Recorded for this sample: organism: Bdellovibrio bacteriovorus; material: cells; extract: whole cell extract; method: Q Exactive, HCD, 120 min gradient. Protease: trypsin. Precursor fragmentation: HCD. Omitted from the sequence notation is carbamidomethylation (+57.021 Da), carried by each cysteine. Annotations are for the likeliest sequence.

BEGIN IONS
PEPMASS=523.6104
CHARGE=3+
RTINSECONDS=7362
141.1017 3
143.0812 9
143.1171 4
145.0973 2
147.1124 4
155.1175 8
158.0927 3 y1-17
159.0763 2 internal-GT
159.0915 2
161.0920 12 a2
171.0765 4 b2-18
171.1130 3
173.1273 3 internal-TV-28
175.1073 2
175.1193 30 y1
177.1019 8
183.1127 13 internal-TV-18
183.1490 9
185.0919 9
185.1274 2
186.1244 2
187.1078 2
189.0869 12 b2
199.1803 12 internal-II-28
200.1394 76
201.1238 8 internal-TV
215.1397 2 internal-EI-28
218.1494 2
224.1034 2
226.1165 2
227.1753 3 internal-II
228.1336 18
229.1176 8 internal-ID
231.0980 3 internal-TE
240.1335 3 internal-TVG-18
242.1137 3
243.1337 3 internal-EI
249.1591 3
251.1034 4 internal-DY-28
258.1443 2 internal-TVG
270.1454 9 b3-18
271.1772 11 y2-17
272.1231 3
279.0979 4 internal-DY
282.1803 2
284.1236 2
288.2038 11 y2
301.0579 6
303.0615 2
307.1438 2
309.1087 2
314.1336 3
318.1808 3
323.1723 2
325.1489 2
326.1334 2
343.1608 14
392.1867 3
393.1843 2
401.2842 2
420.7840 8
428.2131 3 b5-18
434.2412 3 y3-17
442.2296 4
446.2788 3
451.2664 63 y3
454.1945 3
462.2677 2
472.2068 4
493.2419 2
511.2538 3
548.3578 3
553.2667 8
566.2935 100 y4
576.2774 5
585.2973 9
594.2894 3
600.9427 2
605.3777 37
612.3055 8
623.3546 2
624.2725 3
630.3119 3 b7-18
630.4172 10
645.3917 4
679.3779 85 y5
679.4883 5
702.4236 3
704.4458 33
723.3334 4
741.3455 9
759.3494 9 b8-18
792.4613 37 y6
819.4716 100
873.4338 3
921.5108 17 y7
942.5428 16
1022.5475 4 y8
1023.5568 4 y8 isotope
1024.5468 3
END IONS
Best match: STVGTTTEIIDYLR
Chance of being right: 99%
Mods: none
Molecular formula: C68H113N17O25
Theoretical neutral mass: 1567.8094 Da
Explained intensity: 48%
Bonds covered: 9 of 13
Probable co-eluting peptide: NIDVGFLIR (2+, m/z 523.80): 228.13: b2; 343.16: b3; 401.28: y3; 442.23: b4; 548.36: y4; 605.38: y5; 704.45: y6; 819.47: y7